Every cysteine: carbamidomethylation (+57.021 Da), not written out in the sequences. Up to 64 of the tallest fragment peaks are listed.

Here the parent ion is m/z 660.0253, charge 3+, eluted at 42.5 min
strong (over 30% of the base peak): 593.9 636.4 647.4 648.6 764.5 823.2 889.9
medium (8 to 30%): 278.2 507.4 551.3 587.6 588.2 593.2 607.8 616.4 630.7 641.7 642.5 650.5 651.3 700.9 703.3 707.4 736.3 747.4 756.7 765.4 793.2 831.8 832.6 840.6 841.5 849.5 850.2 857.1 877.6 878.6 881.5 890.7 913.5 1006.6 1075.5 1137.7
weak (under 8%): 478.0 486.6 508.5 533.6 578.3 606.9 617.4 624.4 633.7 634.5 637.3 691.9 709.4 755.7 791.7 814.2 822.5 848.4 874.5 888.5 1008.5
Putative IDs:
  AQK[+6.0201]DEEK[+6.0201]MEIQEIQLK[+6.0201], probability 99%
Modifications: a heavy SILAC label on K3, a heavy SILAC label on K7 and a heavy SILAC label on K16
Chemical formula: C65[13C]18H142N22O30S
Precursor error: -2.3 ppm
Backbone bonds with an ion: 12 of 15
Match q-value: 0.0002
Protein: Tropomyosin alpha-1 chain (Tpm1, P58771)
Location: 134-149
Precursor neutral mass: 1977.054 Da
What each peak is: y4 (507.4); b9²⁺ (551.3); b5 (578.3); y14³⁺ (593.9); b10²⁺ (607.8); y5 or y10²⁺ (636.4); y11-H2O²⁺ (691.9); y11²⁺ (700.9); b6 (707.4); b12²⁺ (736.3); y6-NH3 (747.4); y6 (764.5); b13²⁺ (793.2); y13²⁺ (823.2); b14²⁺ (857.1); y7 (877.6); y7 isotope (878.6); y14²⁺ (889.9); b15²⁺ (913.5); y8 (1006.6); y9 (1137.7)

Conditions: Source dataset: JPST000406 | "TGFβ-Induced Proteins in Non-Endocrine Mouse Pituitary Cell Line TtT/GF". Taxonomy: Mus musculus. Sample conditions: strain: TtT/GF; material: cultured cells; silac mix: vehicle (light) and TGFβ (heavy); fraction: fraction 4. Protease used: trypsin. Recorded on LTQ Orbitrap. Low-resolution MS/MS; allow 0.5 m/z on fragment masses.